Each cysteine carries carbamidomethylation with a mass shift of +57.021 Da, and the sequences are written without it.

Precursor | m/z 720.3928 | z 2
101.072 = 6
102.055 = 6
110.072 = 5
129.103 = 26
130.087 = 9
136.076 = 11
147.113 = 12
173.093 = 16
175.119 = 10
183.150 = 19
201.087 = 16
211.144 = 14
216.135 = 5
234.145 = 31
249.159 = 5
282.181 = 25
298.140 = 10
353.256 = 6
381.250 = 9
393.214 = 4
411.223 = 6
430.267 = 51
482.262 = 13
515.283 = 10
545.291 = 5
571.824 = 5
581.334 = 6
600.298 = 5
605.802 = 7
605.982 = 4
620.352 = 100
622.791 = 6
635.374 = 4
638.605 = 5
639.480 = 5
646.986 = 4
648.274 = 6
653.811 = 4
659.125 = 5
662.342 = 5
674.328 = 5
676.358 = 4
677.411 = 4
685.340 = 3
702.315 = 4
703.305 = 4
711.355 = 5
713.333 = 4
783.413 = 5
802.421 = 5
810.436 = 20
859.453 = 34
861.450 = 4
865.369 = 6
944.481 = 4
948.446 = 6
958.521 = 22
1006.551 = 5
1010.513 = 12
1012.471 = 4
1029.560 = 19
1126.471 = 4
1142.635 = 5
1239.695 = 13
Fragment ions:
620.35	y12++
430.27	y4+
859.45	y8+
234.15	y2+
129.10	y1-H2O+
282.18	int PLA
958.52	y9+
1029.56	y10+
183.15	int PL-CO
173.09	a2+
201.09	b2+
211.14	int PL
482.26	b5+
1239.70	y12+
147.11	y1+
1010.51	b10+
298.14	b3+
515.28	y10++
381.25	int PLAV
130.09	y1-NH3+
411.22	b4+
102.06	imm. E
581.33	b6+
1142.64	y11+
545.29	y5+
674.33	y6+
802.42	y7+
571.82	y11++
216.14	y2-H2O+
393.21	b4-H2O+
676.36	y13-NH3++
Proposed peptide: AEPLAVGKEDPVSK
Confidence: 99%
Theoretical neutral mass: 1438.7668 Da | Mass error: +3.0 ppm | Cleavages seen: 11 of 13 | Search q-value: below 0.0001 | Protein match: G protein-regulated inducer of neurite outgrowth 1 (GPRIN1, Q7Z2K8) | Species: Homo sapiens | Precursor neutral mass: 1438.771 Da

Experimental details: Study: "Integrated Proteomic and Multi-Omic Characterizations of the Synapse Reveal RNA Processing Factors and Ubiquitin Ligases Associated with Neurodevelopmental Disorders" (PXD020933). The study covers Homo sapiens and Mus musculus. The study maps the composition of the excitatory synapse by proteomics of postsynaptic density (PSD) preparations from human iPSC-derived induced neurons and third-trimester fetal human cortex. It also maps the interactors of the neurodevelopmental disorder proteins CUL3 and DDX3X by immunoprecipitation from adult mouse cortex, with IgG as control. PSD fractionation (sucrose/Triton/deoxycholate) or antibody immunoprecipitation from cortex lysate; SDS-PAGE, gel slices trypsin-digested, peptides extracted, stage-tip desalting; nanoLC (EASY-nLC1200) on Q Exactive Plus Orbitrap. Experimental condition: strain: hiPSC-derived induced neurons; material: induced neurons; time: 3 weeks; extract: postsynaptic density fraction. Digestion was done with trypsin. Ions fragmented via HCD.